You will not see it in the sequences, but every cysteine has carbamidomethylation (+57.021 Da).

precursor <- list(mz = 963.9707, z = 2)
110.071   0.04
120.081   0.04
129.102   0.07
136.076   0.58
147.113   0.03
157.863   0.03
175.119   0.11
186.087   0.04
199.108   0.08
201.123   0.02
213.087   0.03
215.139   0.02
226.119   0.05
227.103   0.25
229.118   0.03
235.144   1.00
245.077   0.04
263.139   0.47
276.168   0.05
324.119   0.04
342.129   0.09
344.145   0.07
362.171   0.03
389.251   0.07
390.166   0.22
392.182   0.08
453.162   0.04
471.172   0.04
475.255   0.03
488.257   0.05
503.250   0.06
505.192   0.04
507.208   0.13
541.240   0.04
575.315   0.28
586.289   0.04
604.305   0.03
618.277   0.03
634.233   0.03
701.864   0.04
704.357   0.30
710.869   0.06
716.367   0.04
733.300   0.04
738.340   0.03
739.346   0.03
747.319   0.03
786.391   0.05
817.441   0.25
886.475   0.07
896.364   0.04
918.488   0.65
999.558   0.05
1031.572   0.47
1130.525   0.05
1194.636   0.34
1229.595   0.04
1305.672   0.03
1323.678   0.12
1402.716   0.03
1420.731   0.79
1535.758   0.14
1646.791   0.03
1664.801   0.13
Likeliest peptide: YVEDPEYLTIEGEITR
ID confidence: 99%
Mods: none; Monoisotopic mass: 1925.9258 Da; Precursor mass error: +0.5 ppm; Matched intensity: 88%; Bonds covered: 13 of 15; Measured neutral mass: 1925.927 Da; Residues the ladder does not order: Y1-V2, G12-E13
Peak identities:
a2+ 235.144
y12+ 1420.731
y8+ 918.488
immonium Y 136.076
b2+ 263.139
y9+ 1031.572
y10+ 1194.636
y6+ 704.357
y5+ 575.315
int(PE) 227.103
y7+ 817.441
int(PEY) 390.166
y13+ 1535.758
b4+ 507.208
y14+ 1664.801
y11+ 1323.678
y1+ 175.119
int(EDP) 342.129
int(PE-CO) 199.108
b3+ 392.182
y3+ 389.251
int(VED) 344.145
y12++ 710.869
int(PEYL) 503.250
y2+ 276.168
int(ED) 245.077
int(DPEY) 505.192
int(EDP-H2O) 324.119
int(EDPE) 471.172
y12-H2O++ 701.864
b7+ 896.364
b6+ 733.300
int(VE) 229.118
int(DP) 213.087
y12-H2O+ 1402.716
y14-H2O+ 1646.791
y11-H2O+ 1305.672
int(VE-CO) 201.123
int(LT) 215.139

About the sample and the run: The proteins were cleaved with trypsin. Note that the data were acquired on Orbitrap Exploris 480 with HCD fragmentation.